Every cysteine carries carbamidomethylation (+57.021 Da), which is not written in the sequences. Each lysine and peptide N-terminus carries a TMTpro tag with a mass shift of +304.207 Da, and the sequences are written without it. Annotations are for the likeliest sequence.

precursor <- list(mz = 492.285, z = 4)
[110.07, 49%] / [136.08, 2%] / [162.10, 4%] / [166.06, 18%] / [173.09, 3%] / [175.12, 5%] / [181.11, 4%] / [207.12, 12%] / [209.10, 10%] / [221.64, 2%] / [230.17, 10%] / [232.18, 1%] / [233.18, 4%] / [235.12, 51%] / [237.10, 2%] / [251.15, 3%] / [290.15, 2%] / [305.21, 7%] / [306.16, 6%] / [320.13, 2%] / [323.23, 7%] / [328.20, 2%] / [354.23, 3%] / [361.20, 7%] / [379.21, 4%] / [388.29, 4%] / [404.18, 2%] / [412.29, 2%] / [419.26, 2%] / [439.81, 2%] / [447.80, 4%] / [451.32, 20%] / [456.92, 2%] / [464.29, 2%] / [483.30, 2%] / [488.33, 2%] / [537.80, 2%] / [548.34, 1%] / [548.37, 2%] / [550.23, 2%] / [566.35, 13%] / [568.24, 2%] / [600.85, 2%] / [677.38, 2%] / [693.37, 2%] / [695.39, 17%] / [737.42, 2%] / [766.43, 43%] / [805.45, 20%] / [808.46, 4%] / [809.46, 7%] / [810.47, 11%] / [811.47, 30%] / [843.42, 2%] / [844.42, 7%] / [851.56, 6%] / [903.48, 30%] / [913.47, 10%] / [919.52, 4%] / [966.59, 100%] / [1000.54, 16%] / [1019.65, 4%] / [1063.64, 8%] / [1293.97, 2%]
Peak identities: immonium H (110.07); HA-CO internal (181.11); PH-CO internal (207.12); HA internal (209.10); PH internal (235.12); tag ion (305.21); PHA internal (306.16); b1 (419.26); y1 (451.32); y2-H2O (548.34); PHAED internal (550.23); y2 (566.35); b5++ (600.85); y3-H2O (677.38); y3 (695.39); y4 (766.43); b2 (851.56); y5 (903.48); b3 (966.59); y6 (1000.54); b4 (1063.64)
Shortlist:
  NKDPHAEDK - 99%
Modifications: only the fixed ones | Theoretical neutral mass: 1965.1101 Da | Cleavages seen: 8 of 8 | Protein match: DnaJ homolog subfamily B member 5 (DNAJB5, A0A9F2RCU7) | Protein positions: 36-44 | Protein's organism: Python bivittatus | Precursor neutral mass: 1965.111 Da | Residues the ladder does not order: none

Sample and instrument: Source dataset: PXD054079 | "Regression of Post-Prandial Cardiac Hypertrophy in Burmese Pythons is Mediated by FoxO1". The sample comes from Python bivittatus. Experimental condition: material: heart ventricle tissue; mixed: pooled feeding timepoints (TMT multiplex). The peptides come from proteins digested with trypsin. Data were collected on Q Exactive HF-X. These are deconvoluted peaks, so an ion of higher charge, the precursor included, can appear at its 1+ m/z.